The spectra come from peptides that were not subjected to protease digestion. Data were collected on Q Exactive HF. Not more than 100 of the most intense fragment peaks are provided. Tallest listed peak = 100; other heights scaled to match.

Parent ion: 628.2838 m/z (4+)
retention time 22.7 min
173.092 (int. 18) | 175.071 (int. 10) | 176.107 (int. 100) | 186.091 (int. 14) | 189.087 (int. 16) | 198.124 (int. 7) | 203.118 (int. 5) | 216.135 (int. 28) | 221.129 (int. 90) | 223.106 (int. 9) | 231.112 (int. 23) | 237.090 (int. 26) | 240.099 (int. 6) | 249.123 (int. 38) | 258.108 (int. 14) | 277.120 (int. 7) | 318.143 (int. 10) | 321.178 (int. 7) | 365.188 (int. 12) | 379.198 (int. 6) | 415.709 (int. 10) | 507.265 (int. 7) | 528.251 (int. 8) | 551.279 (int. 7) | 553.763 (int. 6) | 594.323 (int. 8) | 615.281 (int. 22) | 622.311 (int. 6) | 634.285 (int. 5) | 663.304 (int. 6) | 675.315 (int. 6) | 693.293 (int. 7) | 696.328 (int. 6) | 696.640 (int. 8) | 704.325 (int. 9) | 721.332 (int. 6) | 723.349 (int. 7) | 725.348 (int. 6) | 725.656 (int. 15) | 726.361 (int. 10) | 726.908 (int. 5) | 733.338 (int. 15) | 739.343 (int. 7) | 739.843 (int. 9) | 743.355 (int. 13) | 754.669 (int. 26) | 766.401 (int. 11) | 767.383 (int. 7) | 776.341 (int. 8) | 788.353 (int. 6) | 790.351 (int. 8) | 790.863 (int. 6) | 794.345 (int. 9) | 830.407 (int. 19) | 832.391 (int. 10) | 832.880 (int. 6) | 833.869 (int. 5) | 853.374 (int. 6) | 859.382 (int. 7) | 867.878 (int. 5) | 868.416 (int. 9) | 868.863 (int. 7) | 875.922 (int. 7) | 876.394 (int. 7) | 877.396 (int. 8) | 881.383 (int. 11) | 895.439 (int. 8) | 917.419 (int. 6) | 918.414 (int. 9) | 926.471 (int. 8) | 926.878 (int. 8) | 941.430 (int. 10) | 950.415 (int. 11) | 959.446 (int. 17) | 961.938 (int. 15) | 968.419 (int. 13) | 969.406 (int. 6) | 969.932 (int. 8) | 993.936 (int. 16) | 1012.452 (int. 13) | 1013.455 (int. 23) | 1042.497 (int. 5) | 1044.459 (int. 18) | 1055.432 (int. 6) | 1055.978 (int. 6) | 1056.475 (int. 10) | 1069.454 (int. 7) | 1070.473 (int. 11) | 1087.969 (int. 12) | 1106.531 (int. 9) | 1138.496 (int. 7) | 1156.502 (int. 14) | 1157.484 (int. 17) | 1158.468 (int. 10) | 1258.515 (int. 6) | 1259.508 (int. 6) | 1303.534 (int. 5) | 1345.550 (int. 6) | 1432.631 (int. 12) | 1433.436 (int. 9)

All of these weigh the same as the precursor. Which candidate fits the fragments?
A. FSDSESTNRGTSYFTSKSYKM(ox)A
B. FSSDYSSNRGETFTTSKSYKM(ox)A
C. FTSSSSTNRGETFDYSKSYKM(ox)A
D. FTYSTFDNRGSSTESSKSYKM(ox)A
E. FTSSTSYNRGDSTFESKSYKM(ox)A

Candidate E, FTSSTSYNRGDSTFESKSYKM(ox)A.

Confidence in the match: very high, 99%
Marked peaks:
  221.129 a2
  249.123 b2
  754.669 y20^3+
  237.090 y2
  231.112 b2-H2O
  615.281 y5
  830.407 y7
  173.092 y2-CH4SO
  1044.459 b9
  959.446 y8
  993.936 y17^2+
  725.656 y19^3+
  365.188 y3
  1087.969 y19^2+
  950.415 y16^2+
  941.430 y8-H2O
  726.361 y6-NH3
  415.709 y7^2+
  318.143 b3-H2O
  1106.531 y9
  696.640 y18^3+
  776.341 b14^2+
  528.251 y4
  551.279 y5-CH4SO
  788.353 y21^3+
  553.763 y9^2+
  379.198 internal KSY
  1303.534 b12